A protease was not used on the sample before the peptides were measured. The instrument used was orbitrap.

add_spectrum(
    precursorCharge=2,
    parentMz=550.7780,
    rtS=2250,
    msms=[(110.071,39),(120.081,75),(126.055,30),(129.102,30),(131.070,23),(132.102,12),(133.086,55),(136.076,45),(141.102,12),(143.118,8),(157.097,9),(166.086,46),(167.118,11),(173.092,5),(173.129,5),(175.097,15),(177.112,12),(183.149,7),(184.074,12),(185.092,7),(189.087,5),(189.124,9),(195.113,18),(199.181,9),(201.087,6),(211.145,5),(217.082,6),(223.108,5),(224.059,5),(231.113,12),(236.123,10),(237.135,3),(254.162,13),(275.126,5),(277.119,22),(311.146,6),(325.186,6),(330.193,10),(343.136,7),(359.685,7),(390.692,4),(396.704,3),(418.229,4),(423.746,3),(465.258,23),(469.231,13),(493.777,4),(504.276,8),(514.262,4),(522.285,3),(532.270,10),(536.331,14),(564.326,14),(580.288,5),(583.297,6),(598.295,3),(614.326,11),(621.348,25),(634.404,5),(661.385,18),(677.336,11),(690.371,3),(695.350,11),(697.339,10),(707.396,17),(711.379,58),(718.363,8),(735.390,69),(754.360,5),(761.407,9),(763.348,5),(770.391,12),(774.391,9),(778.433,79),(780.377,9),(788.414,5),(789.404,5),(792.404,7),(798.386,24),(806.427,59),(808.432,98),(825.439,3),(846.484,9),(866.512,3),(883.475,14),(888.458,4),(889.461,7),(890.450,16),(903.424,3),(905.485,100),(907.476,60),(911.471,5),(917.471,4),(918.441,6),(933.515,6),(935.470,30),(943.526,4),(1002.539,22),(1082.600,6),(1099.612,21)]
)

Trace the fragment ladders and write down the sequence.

Precursor (2+) at m/z 550.7780: neutral mass 1099.541 Da.

From the N-terminus, the b series, with one proton (1.007) as its origin:
b2 254.162: +253.155 = a gap, perhaps P + R
b4 465.258: +211.096 = a gap, perhaps N + P
b5 564.326: +99.068 = V
b6 621.348: +57.022 = G
b7 735.390: +114.042 = N
b8 806.427: +71.037 = A
b9 935.470: +129.043 = E
(MH+ - H2O) less the final b ion: 147.07 = F

What the steps support is [gap 253.155][gap 211.096]VGNAEF; they leave the rest open.

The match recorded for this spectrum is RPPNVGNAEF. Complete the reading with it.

RP weighs 253.154, for the gap of 253.155.
PN weighs 211.096, for the gap of 211.096.
The whole peptide comes to 1099.541 Da, against 1099.541 measured.

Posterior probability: 0.99
Peak identities: Imm-F at 120.081, y1 at 166.086, b2-17 at 237.135, b2 at 254.162, y2-18 at 277.119, b7-17^2 at 359.685, b4 at 465.258, a5 at 536.331, b5 at 564.326, b6 at 621.348, a7 at 707.396, b7-17 at 718.363, b7 at 735.390, a8 at 778.433, b8-18 at 788.414, b8-17 at 789.404, b8 at 806.427, a9 at 907.476, b9-17 at 918.441, b9 at 935.470